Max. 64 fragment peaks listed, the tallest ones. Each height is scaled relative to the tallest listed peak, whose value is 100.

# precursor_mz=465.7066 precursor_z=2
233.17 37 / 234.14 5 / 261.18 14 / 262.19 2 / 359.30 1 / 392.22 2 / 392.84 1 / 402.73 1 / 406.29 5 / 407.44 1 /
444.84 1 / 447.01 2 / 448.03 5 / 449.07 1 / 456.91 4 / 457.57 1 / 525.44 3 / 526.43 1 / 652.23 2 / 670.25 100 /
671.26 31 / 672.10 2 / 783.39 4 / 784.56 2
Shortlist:
- M(+15.99)LESFC(+57.02)K, probability 80%
Ion assignments: 670.25 -> y5, 233.17 -> a2, 671.26 -> y5 13C, 261.18 -> b2, 456.91 -> prec-H2O^2, 783.39 -> y6, 784.56 -> y6 13C

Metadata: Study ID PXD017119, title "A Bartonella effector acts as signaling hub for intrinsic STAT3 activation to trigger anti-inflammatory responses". Sample species: Mus musculus. Mouse dendritic-like JAWS II cells were induced to express GFP-fused Bartonella henselae effector BepD constructs. Phosphoproteomics was used to identify signaling changes, including STAT3 stimulation. The sample: strain: JAWS II; extract: TiO2 phosphopeptide enrichment. Acquisition instrument: LTQ Orbitrap Elite. Fragment m/z values are accurate only to about 0.5.